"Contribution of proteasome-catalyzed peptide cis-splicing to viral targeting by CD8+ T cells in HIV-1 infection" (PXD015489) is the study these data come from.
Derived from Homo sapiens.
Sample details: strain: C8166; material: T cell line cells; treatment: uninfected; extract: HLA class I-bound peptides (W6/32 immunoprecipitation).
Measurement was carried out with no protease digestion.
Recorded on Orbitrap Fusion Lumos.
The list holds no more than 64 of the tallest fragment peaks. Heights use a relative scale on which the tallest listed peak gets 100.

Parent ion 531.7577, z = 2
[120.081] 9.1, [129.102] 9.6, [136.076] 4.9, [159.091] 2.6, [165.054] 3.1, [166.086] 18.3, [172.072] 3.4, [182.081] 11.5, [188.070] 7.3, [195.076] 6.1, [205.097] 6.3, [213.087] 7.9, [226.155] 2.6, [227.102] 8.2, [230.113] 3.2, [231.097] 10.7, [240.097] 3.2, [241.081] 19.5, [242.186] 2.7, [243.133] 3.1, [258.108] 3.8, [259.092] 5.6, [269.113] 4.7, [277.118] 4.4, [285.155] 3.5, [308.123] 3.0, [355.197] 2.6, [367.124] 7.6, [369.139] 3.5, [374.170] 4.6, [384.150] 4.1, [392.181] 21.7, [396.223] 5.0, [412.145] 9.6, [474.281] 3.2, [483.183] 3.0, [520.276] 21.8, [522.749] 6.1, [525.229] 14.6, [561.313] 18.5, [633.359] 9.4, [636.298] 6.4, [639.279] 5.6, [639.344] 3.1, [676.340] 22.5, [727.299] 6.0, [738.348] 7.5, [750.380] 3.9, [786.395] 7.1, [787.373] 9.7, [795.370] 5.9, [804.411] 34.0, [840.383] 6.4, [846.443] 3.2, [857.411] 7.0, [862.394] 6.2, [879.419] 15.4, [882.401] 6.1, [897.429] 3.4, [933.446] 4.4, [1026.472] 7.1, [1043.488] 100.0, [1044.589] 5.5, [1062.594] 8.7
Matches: {"EEGNLKPEF": "99%"}
PTMs: none; Elemental formula: C47H71N11O17; Calculated mass: 1061.5029 Da; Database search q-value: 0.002; Order not fixed by the main ion series: G3-N4, P7-E8
Ions assigned:
  520.276 y4
  392.181 y3
  241.081 b2-H2O
  166.086 y1
  879.419 b8-H2O
  525.229 b5-H2O
  231.097 a2
  412.145 b4-H2O
  633.359 y5
  120.081 immonium F
  522.749 precursor-H2O^2
  259.092 b2
  374.170 y3-H2O
  277.118 y2-H2O
  750.380 b7-H2O
  285.155 internal-GNL
  897.429 b8
  355.197 internal-KPE